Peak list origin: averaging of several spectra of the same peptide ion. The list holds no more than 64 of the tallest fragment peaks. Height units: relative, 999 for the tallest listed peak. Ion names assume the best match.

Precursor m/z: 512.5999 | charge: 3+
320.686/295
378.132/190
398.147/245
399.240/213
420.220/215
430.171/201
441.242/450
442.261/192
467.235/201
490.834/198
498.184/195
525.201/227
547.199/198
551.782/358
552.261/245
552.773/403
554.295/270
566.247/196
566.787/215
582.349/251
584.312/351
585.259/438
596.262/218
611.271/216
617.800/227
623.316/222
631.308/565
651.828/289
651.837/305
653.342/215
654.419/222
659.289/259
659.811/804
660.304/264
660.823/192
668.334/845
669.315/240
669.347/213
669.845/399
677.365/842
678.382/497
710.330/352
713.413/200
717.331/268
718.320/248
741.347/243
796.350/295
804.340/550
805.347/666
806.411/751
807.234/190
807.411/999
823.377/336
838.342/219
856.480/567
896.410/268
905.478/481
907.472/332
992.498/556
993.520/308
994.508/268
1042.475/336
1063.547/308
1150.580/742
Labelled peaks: 441.242 y3, 566.787 y10-H2O 2+, 631.308 b7, 659.811 y12-NH3 2+, 660.304 y12-NH3 2+ M+1, 668.334 y12 2+, 677.365 y5, 806.411 y6, 905.478 y7, 992.498 y8, 1063.547 y9, 1150.580 y10
Candidate: SIGQSASVEHVFFK (almost certain)
Modified residues: none; Theoretical neutral mass: 1534.7780 Da; Bond coverage: 8 of 13; Residues the ladder does not order: S1-I2, G3-Q4, H10-V11, F12-K14

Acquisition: The biological material was derived from Zea mays. Fragmented using CID.